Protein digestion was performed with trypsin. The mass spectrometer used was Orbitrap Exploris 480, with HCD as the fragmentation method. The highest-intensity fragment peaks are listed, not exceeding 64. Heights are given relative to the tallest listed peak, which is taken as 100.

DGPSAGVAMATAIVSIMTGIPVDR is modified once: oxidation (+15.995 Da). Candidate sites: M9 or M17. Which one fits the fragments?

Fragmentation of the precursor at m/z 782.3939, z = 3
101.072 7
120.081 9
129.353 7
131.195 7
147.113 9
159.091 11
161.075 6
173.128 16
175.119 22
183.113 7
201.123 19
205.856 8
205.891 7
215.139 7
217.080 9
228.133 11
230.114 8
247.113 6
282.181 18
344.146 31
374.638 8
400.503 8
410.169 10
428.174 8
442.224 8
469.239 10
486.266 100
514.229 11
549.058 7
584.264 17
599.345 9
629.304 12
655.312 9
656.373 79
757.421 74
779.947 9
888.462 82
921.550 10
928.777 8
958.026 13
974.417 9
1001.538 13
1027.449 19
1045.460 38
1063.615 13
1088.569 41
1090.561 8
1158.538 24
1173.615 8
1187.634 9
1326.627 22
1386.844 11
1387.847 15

The modification is assigned to M9: DGPSAGVAM(ox)ATAIVSIMTGIPVDR. Supporting ion data: y8 at 888.462, b12 at 1045.460 and y10 at 1088.569. Fit: M9, not M17.

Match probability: 0.90
Identified fragments: 175.119 (y1); 486.266 (y4); 599.345 (y5); 656.373 (y6); 757.421 (y7); 888.462 (y8); 1001.538 (y9); 1088.569 (y10); 1187.634 (y11); 428.174 (b5); 584.264 (b7); 655.312 (b8); 974.417 (b11); 1045.460 (b12); 1158.538 (b13); 469.239 (y4-NH3); 410.169 (b5-H2O); 1027.449 (b12-H2O); 1326.627 (b15-H2O); 173.128 (int SI-CO); 183.113 (int SI-H2O); 201.123 (int SI); 228.133 (int AGV)
Likely interfering peptide: DDLLSEVWPLLAAGTVAPVIHK (3+, m/z 782.10): 147.113 (y1); 344.146 (b3); 921.550 (y9); 1063.615 (y11); 1386.844 (y14)